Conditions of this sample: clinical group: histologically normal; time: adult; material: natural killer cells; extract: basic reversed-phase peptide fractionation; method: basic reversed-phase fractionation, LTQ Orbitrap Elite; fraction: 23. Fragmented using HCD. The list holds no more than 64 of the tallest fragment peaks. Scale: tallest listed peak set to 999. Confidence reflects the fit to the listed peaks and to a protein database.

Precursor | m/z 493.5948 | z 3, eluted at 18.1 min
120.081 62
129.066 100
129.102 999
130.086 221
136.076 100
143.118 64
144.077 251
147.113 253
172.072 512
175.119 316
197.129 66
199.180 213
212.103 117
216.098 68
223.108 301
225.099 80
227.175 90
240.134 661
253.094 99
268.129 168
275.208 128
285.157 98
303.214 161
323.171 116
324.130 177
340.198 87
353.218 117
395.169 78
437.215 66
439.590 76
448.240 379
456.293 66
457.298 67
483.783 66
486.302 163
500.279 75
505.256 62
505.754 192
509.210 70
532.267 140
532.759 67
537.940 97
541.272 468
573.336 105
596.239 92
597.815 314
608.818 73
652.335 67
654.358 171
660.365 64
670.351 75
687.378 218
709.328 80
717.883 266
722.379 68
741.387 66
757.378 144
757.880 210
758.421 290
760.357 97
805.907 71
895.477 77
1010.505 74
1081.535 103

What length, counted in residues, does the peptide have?
The peptide is 13 residues long.

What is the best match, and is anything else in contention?
(carb)-QLLADHANSPNKK
Estimated probability: 99%

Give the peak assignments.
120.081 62 ?
129.066 100 ?
129.102 999 y1-H2O+
130.086 221 y1-NH3+
136.076 100 ?
143.118 64 ?
144.077 251 a1+
147.113 253 y1+
172.072 512 b1+
175.119 316 ?
197.129 66 ?
199.180 213 int(LL-CO)
212.103 117 int(PN)
216.098 68 ?
223.108 301 ?
225.099 80 int(DH-CO)
227.175 90 int(LL)
240.134 661 ?
253.094 99 int(DH)
268.129 168 b2-NH3+
275.208 128 y2+
285.157 98 b2+
303.214 161 ?
323.171 116 ?
324.130 177 int(ADH)
340.198 87 int(PNK)
353.218 117 ?
395.169 78 int(ADHA)
437.215 66 int(LADH)
439.590 76 ?
448.240 379 y8++
456.293 66 ?
457.298 67 ?
483.783 66 ?
486.302 163 y4+
500.279 75 ?
505.256 62 ?
505.754 192 y9++
509.210 70 ?
532.267 140 y10-H2O++
532.759 67 y10-NH3++
537.940 97 ?
541.272 468 y10++
573.336 105 y5+
596.239 92 ?
597.815 314 y11++
608.818 73 ?
652.335 67 ?
654.358 171 y12++
660.365 64 ?
670.351 75 y6-NH3+
687.378 218 y6+
709.328 80 ?
717.883 266 ?
722.379 68 ?
741.387 66 y7-NH3+
757.378 144 ?
757.880 210 ?
758.421 290 y7+
760.357 97 ?
805.907 71 ?
895.477 77 y8+
1010.505 74 y9+
1081.535 103 y10+

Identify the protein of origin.
Trifunctional enzyme subunit alpha, mitochondrial (HADHA, P40939), residues 748 to 760.

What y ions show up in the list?
y1, y2, y4, y5, y6, y7, y8, y9, y10, y11 and y12.

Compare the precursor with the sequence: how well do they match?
-0.8 ppm, based on a calculated m/z of 493.5952.